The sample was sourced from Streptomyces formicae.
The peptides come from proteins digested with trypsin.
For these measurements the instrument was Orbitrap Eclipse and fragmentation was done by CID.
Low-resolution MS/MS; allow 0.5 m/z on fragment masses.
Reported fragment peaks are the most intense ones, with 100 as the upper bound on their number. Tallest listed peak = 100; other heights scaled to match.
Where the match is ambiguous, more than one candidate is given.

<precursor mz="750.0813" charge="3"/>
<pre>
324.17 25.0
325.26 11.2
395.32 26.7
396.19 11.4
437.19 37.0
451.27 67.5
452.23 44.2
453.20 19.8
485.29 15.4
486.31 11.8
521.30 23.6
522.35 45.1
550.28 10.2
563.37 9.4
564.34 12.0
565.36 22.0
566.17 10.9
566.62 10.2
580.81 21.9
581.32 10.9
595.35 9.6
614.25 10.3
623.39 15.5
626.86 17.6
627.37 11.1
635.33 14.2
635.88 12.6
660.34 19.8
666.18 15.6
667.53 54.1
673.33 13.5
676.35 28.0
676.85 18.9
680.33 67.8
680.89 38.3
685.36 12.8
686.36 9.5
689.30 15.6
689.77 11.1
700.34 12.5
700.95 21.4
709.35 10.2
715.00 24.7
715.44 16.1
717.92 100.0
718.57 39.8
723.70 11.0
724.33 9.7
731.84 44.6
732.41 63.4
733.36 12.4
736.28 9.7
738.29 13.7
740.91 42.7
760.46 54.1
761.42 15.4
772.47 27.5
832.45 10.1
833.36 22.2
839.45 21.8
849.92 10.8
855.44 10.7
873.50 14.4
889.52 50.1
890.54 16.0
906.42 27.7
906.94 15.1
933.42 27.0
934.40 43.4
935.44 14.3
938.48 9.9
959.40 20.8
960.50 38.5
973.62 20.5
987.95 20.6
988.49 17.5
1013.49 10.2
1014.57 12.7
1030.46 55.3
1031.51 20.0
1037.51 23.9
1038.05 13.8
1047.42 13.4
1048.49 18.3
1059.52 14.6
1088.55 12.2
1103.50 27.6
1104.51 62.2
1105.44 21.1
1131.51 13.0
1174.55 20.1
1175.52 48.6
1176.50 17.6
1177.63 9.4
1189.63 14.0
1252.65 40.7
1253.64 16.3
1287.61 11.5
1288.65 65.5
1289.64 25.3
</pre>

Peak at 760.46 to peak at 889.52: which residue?
Peak-to-peak difference 129.06; matches glutamate (E), residue mass 129.04.

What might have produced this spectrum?
(tmtpro)-DGPVVTWTQAEPLLYVR
Assignment confidence: high

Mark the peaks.
y3 = 437.19 | y4 = 550.28 | b8²⁺ = 580.81 | y10²⁺ = 595.35 | b4 = 673.33 | b10²⁺ = 680.33 | y6 = 760.46 | y6 iso1 = 761.42 | b5 = 772.47 | b13²⁺ = 849.92 | b6-H2O = 855.44 | b6 = 873.50 | y7 = 889.52 | y7 iso1 = 890.54 | y8 = 960.50 | b15²⁺ = 987.95 | b16²⁺ = 1037.51 | b7 = 1059.52 | y9 = 1088.55 | y10 = 1189.63 | b9 = 1288.65 | b9 iso1 = 1289.64

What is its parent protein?
2-polyprenylphenol hydroxylase-related flavodoxin oxidoreductase (KY5_7223, A0A291QKM0), residues 250 to 266.

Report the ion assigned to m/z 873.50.
The ion observed at m/z 873.50 is b6. It represents the first 6 residues (DGPVVT), charge 1+.

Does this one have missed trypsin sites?
The peptide contains none.

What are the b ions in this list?
b4, b5, b6, b7, b8, b9, b10, b13, b15 and b16.